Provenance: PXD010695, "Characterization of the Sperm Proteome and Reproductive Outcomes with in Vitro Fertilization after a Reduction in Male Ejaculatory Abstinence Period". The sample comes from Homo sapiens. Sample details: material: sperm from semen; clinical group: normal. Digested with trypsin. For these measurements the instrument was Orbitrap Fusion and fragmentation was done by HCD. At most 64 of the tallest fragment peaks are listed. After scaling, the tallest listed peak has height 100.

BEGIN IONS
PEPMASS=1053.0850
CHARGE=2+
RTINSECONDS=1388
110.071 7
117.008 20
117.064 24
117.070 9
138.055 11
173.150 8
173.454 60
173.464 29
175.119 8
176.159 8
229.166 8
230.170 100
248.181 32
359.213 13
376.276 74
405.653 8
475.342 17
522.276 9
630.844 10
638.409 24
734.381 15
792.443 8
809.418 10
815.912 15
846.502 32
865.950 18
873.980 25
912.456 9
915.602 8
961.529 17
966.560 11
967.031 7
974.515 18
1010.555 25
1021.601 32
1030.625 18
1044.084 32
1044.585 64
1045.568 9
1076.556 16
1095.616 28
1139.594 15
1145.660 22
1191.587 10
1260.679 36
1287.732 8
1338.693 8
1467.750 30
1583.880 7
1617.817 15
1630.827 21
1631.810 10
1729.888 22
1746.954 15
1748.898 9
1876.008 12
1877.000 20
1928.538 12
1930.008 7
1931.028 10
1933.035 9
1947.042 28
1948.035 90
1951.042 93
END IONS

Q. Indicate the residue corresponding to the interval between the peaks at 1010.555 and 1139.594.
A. The spacing of 129.039 matches glutamate (E), whose residue mass is 129.043.

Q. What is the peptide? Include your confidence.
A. {"(tmt)-EYSK(tmt)EGWEYVK(tmt)": "secure"}

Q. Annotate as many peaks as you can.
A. cleaved tag at 230.170, b1 at 359.213, y1 at 376.276, y2 at 475.342, b2 at 522.276, y3 at 638.409, b8++ at 734.381, y9++ at 792.443, b9++ at 815.912, y10++ at 873.980, b4 at 966.560, y6 at 1010.555, precursor-H2O++ at 1044.084, precursor-NH3++ at 1044.585, b5 at 1095.616, y7 at 1139.594, b7 at 1338.693, b8 at 1467.750, y9 at 1583.880, b9 at 1630.827, b10 at 1729.888, y10 at 1746.954